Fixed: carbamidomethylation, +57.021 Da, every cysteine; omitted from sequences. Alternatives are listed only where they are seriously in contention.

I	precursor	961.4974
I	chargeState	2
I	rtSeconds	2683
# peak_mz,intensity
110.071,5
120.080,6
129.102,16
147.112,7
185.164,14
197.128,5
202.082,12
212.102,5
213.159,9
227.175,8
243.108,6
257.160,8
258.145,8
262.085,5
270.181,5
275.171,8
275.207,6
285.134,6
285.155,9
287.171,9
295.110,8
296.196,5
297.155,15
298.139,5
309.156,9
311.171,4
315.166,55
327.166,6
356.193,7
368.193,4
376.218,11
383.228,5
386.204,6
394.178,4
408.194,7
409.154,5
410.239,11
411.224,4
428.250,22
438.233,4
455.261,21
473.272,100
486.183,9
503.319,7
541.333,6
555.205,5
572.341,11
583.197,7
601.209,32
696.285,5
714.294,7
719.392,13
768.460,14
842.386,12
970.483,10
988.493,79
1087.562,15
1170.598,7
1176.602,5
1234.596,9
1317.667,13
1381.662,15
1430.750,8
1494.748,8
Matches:
1) NSLLLFM(ox)VPGDTDDIKK, 99%
PTMs: oxidation on M7; Elemental formula: C85H140N20O28S; Calculated monoisotopic mass: 1920.9867 Da; Matched intensity: 56%; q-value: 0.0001
Fragment annotation:
  120.080 imm F
  129.102 y1-H2O
  147.112 y1
  197.128 VP internal
  202.082 b2
  227.175 LL internal
  275.207 y2
  287.171 a3
  295.110 FM(ox) internal
  297.155 b3-H2O
  298.139 b3-NH3
  315.166 b3
  394.178 FM(ox)V internal
  408.194 LFM(ox) internal
  410.239 b4-H2O
  411.224 b4-NH3
  428.250 b4
  486.183 PGDTD internal
  503.319 y4
  541.333 b5
  601.209 PGDTDD internal
  719.392 y6
  970.483 y9-H2O
  988.493 y9
  1087.562 y10
  1170.598 y11-CH4SO
  1234.596 y11
  1317.667 y12-CH4SO
  1381.662 y12
  1430.750 y13-CH4SO
  1494.748 y13

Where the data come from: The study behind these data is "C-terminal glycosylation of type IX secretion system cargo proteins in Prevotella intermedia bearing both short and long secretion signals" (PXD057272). The sample analysed here came from Prevotella intermedia ATCC 25611 = DSM 20706. Sample conditions: strain: ATCC 25611; medium: brain-heart infusion and tryptic soy broth with hemin, vitamin K and cysteine; time: 24 h growth. The enzyme used for digestion was trypsin. Analysis was carried out on Orbitrap Fusion Lumos.